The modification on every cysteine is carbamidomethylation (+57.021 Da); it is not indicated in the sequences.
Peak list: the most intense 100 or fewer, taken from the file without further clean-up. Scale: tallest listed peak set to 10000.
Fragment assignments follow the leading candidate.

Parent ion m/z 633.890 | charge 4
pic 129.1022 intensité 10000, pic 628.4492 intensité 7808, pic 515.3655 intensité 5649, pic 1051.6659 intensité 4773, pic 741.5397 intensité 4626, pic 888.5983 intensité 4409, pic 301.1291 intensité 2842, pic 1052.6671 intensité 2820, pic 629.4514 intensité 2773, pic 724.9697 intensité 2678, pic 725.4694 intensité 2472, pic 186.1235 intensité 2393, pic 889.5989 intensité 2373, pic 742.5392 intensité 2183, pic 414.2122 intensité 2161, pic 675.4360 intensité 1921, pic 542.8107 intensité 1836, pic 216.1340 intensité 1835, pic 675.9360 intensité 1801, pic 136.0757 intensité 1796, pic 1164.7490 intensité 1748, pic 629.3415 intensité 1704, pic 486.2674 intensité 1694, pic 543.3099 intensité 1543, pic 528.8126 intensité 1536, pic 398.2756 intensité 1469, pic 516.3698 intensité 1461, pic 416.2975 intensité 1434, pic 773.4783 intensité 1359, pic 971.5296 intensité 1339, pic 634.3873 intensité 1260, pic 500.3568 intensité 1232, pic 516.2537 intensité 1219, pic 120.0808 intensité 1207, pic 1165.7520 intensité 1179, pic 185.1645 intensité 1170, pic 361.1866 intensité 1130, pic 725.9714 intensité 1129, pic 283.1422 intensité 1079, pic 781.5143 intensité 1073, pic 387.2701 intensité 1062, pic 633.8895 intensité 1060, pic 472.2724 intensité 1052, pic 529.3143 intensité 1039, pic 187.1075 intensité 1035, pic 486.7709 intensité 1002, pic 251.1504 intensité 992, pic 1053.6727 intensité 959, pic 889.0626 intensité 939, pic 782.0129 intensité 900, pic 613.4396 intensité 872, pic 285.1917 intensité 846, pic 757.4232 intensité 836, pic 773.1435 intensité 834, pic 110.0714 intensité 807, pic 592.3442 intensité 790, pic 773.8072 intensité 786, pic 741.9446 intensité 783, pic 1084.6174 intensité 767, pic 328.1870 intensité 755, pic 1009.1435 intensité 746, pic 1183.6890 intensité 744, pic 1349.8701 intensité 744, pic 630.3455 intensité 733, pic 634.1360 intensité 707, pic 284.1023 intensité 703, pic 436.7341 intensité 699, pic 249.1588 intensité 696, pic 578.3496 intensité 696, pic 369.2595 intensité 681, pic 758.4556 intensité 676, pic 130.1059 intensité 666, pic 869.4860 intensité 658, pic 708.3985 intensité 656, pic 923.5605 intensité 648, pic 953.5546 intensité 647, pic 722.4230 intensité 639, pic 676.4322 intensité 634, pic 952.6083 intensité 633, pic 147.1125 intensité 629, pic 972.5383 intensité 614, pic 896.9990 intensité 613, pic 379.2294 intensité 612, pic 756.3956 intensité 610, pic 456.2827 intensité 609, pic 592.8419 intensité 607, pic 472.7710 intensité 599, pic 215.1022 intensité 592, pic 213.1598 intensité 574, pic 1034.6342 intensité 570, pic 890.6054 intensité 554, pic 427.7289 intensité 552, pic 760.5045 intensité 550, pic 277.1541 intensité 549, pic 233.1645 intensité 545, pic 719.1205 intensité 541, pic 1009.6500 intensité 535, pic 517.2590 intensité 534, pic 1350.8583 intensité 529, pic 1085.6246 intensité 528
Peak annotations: 147.1125 -> y1 | 416.2975 -> y3 | 515.3655 -> y4 | 628.4492 -> y5 | 741.5397 -> y6 | 888.5983 -> y7 | 1051.6659 -> y8 | 1164.7490 -> y9 | 1349.8701 -> y11 | 675.4360 -> y11(2+) | 724.9697 -> y12(2+) | 781.5143 -> y13(2+) | 952.6083 -> y16(2+) | 1009.1435 -> y17(2+) | 773.1435 -> y19(3+) | 216.1340 -> b2 | 516.2537 -> b4 | 629.3415 -> b5 | 436.7341 -> b7(2+) | 971.5296 -> b8 | 486.2674 -> b8(2+) | 1084.6174 -> b9 | 542.8107 -> b9(2+) | 1183.6890 -> b10 | 592.3442 -> b10(2+) | 758.4556 -> b19(3+) | 129.1022 -> y1-H2O | 1034.6342 -> y8-NH3 | 361.1866 -> b3-H2O | 427.7289 -> b7-H2O(2+) | 633.8895 -> p(4+) | 185.1645 -> internal VI-CO | 186.1235 -> internal GK | 187.1075 -> internal DV-CO | 213.1598 -> internal VI | 215.1022 -> internal DV | 249.1588 -> internal IY-CO | 251.1504 -> internal HL | 277.1541 -> internal IY | 285.1917 -> internal VGK | 301.1291 -> internal YH | 328.1870 -> internal DVI | 369.2595 -> internal LVR | 398.2756 -> internal IVGK | 414.2122 -> internal YHL | 456.2827 -> internal LKDV | 110.0714 -> immonium H | 120.0808 -> immonium F | 136.0757 -> immonium Y | 130.1059 -> y1-H2O+i | 486.7709 -> b8(2+)+i | 516.3698 -> y4+i | 517.2590 -> b4+i | 543.3099 -> b9(2+)+i | 592.8419 -> b10(2+)+i | 629.4514 -> y5+i | 630.3455 -> b5+i | 634.1360 -> p(4+)+i | 634.3873 -> p(4+)+2i | 675.9360 -> y11(2+)+i | 676.4322 -> y11(2+)+2i | 725.4694 -> y12(2+)+i | 725.9714 -> y12(2+)+2i | 742.5392 -> y6+i | 773.4783 -> y19(3+)+i | 773.8072 -> y19(3+)+2i | 782.0129 -> y13(2+)+i | 889.5989 -> y7+i | 890.6054 -> y7+2i | 972.5383 -> b8+i | 1009.6500 -> y17(2+)+i | 1052.6671 -> y8+i | 1053.6727 -> y8+2i | 1085.6246 -> b9+i | 1165.7520 -> y9+i
Plausible peptides: {"SKYHLKDVIVGKIYFLLVRIK": "99%"}
Modified residues: none
Backbone bonds with an ion: 16 of 20
Neutral mass: 2531.531 Da
Order not shown by the fragments: S1-K2, Y3-H4, K6-D7, G11-K12

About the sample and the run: This one is from Homo sapiens. Proteolysis was carried out with trypsin. Method used for fragmentation: HCD.